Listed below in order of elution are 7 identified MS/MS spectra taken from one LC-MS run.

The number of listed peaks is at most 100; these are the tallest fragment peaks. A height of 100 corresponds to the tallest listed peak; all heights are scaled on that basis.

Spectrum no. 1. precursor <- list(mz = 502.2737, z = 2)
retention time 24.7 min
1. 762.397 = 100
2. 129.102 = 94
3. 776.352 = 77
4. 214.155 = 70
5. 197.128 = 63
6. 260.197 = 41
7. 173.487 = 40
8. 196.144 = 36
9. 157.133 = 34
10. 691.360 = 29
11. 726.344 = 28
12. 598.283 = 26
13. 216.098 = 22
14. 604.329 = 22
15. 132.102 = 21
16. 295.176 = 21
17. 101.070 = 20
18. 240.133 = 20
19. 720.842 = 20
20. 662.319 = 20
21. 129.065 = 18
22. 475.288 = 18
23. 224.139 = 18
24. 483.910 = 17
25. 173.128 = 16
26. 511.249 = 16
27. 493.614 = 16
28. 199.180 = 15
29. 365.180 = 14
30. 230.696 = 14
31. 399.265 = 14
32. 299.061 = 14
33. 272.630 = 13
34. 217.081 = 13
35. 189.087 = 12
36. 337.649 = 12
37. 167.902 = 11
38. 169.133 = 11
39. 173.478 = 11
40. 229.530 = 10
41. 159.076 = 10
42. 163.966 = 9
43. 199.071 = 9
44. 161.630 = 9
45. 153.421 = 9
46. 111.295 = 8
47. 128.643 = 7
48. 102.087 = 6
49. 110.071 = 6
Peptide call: QIASESQKI 0.99
Explained intensity: 37%
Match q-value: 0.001
Matched peaks: a(1) (101.070); y(1) (132.102); a(2) (214.155); b(2)-18 (224.139); y(2) (260.197); b(3)-18 (295.176); y(4) (475.288); b(5)-18 (511.249); b(6)-18 (598.283); y(5) (604.329); y(6) (691.360); b(7)-18 (726.344); y(7) (762.397)

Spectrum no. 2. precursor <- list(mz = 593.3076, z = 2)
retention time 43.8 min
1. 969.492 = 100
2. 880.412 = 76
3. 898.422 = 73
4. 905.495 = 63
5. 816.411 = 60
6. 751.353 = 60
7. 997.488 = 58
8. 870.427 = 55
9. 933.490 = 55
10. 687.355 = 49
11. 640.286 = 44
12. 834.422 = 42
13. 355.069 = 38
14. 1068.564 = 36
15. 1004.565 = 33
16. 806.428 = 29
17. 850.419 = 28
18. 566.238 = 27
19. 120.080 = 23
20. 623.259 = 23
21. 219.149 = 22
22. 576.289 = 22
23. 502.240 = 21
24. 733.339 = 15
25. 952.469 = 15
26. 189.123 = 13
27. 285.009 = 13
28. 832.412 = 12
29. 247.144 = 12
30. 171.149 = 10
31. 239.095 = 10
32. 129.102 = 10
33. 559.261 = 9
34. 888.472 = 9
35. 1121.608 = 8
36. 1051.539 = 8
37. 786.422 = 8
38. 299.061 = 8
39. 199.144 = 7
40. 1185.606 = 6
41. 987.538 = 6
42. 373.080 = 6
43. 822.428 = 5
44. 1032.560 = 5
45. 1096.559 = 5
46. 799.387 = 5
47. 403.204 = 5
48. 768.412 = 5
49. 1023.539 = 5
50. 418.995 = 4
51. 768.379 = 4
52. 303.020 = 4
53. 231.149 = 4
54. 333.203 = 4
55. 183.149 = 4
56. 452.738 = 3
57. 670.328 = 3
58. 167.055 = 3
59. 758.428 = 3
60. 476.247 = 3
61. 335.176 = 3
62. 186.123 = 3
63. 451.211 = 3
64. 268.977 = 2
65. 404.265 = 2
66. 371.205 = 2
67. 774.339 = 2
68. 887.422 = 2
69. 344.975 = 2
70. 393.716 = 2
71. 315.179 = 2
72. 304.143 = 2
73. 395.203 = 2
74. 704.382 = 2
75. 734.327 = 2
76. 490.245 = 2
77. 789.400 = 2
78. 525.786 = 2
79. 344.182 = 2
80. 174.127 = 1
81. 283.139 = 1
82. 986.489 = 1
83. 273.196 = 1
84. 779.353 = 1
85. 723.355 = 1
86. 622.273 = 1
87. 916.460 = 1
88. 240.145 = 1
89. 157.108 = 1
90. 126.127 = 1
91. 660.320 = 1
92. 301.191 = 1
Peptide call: RM[Oxidation]FDGKFVVA 0.99
Explained intensity: 56%
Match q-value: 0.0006
Matched peaks: imm. F (120.080); y(2) (189.123); b(2)-64 (240.145); b(2) (304.143); b(3) (451.211); b(8)-18(2+) (490.245); b(4)-64 (502.240); b(5)-64 (559.261); b(4) (566.238); b(5) (623.259); b(6)-64 (687.355); a(6) (723.355); b(6)-18 (733.339); b(6)-17 (734.327); b(6) (751.353); b(7)-64 (834.422); a(7) (870.427); b(7)-18 (880.412); b(7) (898.422); b(8)-64 (933.490); a(8) (969.492); b(8) (997.488); b(9)-64 (1032.560); a(9) (1068.564); b(9) (1096.559); parent (1185.606)

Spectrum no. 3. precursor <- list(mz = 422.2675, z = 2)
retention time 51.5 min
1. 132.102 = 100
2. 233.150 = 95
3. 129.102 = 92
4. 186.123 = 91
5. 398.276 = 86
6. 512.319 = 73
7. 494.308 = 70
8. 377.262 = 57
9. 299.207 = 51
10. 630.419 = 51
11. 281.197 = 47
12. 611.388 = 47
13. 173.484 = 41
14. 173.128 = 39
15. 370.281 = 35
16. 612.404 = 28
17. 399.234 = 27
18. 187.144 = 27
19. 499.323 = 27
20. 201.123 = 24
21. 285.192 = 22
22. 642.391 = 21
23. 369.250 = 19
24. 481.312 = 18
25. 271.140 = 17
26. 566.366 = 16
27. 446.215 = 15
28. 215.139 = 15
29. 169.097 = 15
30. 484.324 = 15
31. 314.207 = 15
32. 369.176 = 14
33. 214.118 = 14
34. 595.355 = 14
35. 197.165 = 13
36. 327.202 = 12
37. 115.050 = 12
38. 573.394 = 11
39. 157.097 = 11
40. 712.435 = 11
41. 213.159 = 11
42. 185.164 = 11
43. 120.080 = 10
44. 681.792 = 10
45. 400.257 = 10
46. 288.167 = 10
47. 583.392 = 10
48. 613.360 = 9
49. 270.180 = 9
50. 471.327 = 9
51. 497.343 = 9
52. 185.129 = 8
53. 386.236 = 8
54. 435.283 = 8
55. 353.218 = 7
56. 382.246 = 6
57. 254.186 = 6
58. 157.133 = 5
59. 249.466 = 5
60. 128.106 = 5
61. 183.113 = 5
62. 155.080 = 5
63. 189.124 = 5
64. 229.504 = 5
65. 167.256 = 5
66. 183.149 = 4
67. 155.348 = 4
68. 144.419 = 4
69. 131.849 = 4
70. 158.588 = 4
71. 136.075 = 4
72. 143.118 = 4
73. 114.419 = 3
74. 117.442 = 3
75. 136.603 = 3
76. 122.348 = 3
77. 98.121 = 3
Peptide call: GGVGKLVTL 0.99
Explained intensity: 64%
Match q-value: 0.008
Matched peaks: b(2) (115.050); internal GV-28 (129.102); y(1) (132.102); internal GV (157.097); internal VT-28 (173.128); internal VT-18 (183.113); internal LV-28 (185.164); a(3) (186.123); internal VT (201.123); internal LV (213.159); b(3) (214.118); y(2)-18 (215.139); y(2) (233.150); b(4) (271.140); internal VGK (285.192); internal GKL (299.207); y(3)-18 (314.207); internal VGKL (398.276); b(5) (399.234); a(6) (484.324); b(6)-18 (494.308); b(6) (512.319); y(5) (573.394); a(7) (583.392); b(7) (611.388); y(6)-18 (612.404); y(6) (630.419); b(8) (712.435)

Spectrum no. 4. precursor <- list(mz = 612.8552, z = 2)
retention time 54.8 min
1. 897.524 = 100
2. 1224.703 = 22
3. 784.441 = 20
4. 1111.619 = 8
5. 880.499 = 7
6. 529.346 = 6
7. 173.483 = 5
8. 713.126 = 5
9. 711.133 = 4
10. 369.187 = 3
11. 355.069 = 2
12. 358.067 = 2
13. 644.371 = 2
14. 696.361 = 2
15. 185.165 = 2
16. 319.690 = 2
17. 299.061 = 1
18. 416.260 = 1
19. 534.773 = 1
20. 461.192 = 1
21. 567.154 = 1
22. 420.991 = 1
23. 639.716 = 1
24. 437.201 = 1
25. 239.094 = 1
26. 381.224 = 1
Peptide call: VLDPRDLRQL 0.90
Explained intensity: 72%
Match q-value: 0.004
Matched peaks: a(2) (185.165); internal DPR (369.187); y(3) (416.260); y(4) (529.346); y(5) (644.371); b(6) (696.361); y(7)-17 (880.499); y(7) (897.524); parent (1224.703)

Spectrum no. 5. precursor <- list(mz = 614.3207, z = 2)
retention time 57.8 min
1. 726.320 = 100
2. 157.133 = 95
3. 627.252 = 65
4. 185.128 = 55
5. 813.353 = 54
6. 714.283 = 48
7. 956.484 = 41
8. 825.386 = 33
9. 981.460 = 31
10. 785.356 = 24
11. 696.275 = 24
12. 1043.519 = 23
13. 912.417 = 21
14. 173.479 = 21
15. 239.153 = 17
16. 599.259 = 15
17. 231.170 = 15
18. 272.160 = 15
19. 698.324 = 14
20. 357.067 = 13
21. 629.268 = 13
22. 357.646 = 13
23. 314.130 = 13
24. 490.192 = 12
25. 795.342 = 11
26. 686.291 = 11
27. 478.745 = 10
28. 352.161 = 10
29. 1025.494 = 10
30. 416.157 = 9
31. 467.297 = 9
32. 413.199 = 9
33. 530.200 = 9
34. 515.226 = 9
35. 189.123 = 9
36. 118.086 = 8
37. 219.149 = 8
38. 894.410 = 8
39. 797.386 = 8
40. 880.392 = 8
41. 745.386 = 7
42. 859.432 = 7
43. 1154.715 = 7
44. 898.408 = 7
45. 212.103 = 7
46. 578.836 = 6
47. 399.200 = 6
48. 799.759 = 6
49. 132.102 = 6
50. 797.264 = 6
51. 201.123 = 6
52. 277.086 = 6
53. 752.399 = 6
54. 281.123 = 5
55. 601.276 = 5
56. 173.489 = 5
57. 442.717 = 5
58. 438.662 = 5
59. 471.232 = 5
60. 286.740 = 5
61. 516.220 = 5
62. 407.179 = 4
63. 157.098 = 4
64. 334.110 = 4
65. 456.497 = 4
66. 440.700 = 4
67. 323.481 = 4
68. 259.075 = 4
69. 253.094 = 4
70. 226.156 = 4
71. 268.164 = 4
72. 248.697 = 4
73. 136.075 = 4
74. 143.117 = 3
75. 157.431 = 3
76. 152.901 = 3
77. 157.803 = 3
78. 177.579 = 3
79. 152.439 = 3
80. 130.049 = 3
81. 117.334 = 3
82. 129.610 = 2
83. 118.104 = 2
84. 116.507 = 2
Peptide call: ALSPNYDHVVL 0.99
Explained intensity: 46%
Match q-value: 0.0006
Matched peaks: y(1) (132.102); imm. Y (136.075); a(2) (157.133); b(2) (185.128); y(2) (231.170); b(3) (272.160); internal DHV (352.161); internal YDH (416.157); b(8)-18(2+) (440.700); y(4) (467.297); y(8)(2+) (478.745); internal PNYD (490.192); internal YDHV (515.226); internal NYDH (530.200); internal PNYDH (627.252); internal PNYDHV (726.320); y(6) (745.386); y(7) (859.432); b(8)-18 (880.392); b(8) (898.408); y(8) (956.484); y(9) (1043.519)

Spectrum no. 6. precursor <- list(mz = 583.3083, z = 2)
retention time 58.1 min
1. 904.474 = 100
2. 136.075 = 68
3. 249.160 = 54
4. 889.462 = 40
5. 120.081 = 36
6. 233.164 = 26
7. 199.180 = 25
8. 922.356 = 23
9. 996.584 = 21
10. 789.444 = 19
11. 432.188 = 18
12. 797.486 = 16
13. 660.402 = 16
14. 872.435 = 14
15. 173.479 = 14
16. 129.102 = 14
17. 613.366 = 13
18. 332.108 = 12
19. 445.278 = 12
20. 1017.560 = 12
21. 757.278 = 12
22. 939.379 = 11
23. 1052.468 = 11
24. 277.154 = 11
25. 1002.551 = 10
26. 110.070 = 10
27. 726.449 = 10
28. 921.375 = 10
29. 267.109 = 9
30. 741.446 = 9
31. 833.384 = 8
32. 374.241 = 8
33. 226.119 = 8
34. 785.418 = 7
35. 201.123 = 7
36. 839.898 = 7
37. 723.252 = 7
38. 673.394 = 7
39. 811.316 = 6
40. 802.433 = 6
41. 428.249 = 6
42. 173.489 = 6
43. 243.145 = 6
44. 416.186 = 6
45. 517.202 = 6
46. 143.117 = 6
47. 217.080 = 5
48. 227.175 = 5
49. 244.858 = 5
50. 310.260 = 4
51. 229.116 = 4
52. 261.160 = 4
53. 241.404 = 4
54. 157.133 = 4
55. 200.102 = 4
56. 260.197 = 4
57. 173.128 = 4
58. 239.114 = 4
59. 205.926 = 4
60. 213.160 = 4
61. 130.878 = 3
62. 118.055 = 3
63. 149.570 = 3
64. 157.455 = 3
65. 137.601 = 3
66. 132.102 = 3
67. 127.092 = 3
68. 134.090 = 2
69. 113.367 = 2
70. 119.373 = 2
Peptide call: YLSEDIANKL 0.99
Explained intensity: 30%
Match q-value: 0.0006
Matched peaks: y(1) (132.102); imm. Y (136.075); a(2) (249.160); y(2) (260.197); b(2) (277.154); internal SED (332.108); y(3) (374.241); y(4)-17 (428.249); y(4) (445.278); y(6) (673.394); y(7) (802.433); y(8)-17 (872.435); y(8) (889.462); y(9) (1002.551)

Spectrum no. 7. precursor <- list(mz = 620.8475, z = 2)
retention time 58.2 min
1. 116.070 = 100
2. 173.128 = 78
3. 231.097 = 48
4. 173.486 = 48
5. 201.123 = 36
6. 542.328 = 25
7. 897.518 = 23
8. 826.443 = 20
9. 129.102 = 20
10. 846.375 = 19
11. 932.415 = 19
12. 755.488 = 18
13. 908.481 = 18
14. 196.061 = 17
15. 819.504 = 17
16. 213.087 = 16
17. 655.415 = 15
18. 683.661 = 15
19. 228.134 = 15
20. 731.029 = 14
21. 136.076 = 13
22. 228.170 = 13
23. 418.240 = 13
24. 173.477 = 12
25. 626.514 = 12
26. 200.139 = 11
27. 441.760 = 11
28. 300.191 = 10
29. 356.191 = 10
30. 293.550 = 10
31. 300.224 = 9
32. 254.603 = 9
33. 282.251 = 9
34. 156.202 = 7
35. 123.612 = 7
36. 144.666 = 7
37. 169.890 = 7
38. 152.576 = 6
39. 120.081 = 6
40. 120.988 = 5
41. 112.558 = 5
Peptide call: SIVKNLQNLDP 0.99
Explained intensity: 52%
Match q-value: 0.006
Matched peaks: y(1) (116.070); a(2) (173.128); internal NL-28 (200.139); b(2) (201.123); y(2)-18 (213.087); internal NL (228.134); internal VK (228.170); y(2) (231.097); b(3) (300.191); internal NLQ (356.191); b(5) (542.328); b(6) (655.415); b(8) (897.518)

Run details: Source species: Homo sapiens. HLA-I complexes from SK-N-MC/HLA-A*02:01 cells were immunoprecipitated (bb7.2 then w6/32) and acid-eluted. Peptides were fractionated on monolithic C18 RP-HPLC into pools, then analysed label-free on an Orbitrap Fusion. The sample: run type: fraction series; strain: SK-N-MC expressing HLA-A*02:01; material: cells; health: Ewing sarcoma; treatment: untreated; extract: HLA class I peptides (bb7.2 immunoprecipitation); fraction: 10. These are peptides measured without any protease digest. Instrument for these spectra: Orbitrap Fusion.